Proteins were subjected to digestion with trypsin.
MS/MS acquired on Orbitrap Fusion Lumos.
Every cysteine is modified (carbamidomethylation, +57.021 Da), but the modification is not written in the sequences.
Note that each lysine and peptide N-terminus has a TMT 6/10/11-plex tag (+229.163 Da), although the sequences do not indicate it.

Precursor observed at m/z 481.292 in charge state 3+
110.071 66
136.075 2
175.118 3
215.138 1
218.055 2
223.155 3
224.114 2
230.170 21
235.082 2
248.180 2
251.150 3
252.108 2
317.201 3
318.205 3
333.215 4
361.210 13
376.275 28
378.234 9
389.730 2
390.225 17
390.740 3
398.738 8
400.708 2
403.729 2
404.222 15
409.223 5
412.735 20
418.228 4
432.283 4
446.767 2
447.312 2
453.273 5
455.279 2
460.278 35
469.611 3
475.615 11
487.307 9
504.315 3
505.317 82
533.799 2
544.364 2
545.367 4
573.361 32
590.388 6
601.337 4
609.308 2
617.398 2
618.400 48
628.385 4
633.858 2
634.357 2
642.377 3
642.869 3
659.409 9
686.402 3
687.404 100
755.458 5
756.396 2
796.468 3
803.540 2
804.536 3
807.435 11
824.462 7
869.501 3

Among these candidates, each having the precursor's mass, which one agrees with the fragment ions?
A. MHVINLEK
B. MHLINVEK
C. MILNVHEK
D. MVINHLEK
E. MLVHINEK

The answer is D. Compare the matched b and y ions: 7 for A, 4 for B, 5 for C, 13 for D and 6 for E.

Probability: 0.99
Annotation: 110.071: immonium H | 223.155: internal HL-CO | 224.114: internal NH-CO | 230.170: whole tag | 251.150: internal HL | 252.108: internal NH | 333.215: a_1 | 361.210: b_1 | 376.275: y_1 | 378.234: y_4++ | 403.729: b_5-H2O++ | 404.222: b_5-NH3++ | 412.735: b_5++ | 432.283: a_2 | 460.278: b_2 | 475.615: parent-NH3+++ | 487.307: y_2-H2O | 505.317: y_2 | 533.799: b_7++ | 545.367: a_3 | 573.361: b_3 | 618.400: y_3 | 659.409: a_4 | 687.404: b_4 | 755.458: y_4 | 796.468: a_5 | 807.435: b_5-NH3 | 824.462: b_5 | 869.501: y_5